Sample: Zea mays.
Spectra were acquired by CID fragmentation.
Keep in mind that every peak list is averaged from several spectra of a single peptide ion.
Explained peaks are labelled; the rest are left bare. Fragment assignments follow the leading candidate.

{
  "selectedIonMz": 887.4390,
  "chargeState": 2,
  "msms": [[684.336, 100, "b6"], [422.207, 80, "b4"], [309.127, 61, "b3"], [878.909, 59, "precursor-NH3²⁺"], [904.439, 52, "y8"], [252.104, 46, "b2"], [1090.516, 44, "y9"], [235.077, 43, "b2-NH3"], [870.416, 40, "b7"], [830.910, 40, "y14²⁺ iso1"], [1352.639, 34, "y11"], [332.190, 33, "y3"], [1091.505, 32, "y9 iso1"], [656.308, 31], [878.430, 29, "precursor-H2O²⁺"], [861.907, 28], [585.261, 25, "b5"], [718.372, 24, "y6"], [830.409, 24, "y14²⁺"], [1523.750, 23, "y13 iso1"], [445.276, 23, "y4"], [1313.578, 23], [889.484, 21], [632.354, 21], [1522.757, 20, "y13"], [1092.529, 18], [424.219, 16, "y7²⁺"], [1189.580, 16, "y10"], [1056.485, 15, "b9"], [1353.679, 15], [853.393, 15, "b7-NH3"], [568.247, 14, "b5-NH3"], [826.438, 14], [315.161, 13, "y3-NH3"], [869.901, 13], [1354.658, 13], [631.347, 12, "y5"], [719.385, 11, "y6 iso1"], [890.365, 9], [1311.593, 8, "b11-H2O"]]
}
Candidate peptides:
* NHGIYVWGESWINAK - confident, 99%
Formula: C83H116N22O22
Theoretical neutral mass: 1772.8635 Da
Share of listed intensity explained: 82%
Source protein: Probable bifunctional methylthioribulose-1-phosphate dehydratase/enolase-phosphatase E1 (B4G0F3)
Position in protein: 206-220
Taxon: Zea mays